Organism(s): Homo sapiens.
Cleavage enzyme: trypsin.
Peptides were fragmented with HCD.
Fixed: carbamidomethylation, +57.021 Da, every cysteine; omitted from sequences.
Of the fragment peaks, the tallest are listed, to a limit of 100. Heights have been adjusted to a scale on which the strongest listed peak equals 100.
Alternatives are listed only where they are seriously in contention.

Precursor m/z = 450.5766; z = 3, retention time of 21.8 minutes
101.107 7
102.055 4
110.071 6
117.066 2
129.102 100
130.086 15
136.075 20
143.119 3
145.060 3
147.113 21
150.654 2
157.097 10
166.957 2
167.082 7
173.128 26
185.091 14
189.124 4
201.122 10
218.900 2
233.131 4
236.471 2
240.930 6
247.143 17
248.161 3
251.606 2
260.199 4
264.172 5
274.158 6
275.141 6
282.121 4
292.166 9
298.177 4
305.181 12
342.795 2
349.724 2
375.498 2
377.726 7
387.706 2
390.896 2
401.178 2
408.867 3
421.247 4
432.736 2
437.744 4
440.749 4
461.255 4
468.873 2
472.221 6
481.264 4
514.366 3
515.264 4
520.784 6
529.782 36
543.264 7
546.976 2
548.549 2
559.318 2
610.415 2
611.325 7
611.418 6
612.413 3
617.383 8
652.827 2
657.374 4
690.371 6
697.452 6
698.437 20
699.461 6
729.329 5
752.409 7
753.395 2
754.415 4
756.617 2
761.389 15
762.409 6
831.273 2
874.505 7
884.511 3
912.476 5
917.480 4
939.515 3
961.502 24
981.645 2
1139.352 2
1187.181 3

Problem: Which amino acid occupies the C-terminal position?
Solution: The residue is lysine (K).

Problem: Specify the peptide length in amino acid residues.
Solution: It has 12 residues.

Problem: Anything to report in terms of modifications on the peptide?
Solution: Yes: deamidation on N9.

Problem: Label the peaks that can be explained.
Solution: 129.102 y1-H2O, 529.782 y10^2, 961.502 y9, 147.113 y1, 136.075 immonium Y, 761.389 y7, 130.086 y1-NH3, 305.181 y3, 292.166 b2, 101.107 a1, 611.325 y11^2, 543.264 b10-NH3^2, 274.158 b2-H2O, 520.784 y10-H2O^2, 275.141 b2-NH3, 264.172 a2, 298.177 internal PSL, 437.744 y8^2, 481.264 y9^2, 248.161 y2, 387.706 b7^2

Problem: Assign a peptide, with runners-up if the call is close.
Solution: KYPSLANRN(deam)GTK (95%)

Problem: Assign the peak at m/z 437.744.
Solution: The peak at m/z 437.744 comes from y8^2, that is, the last 8 residues (LANRNGTK), charge 2+.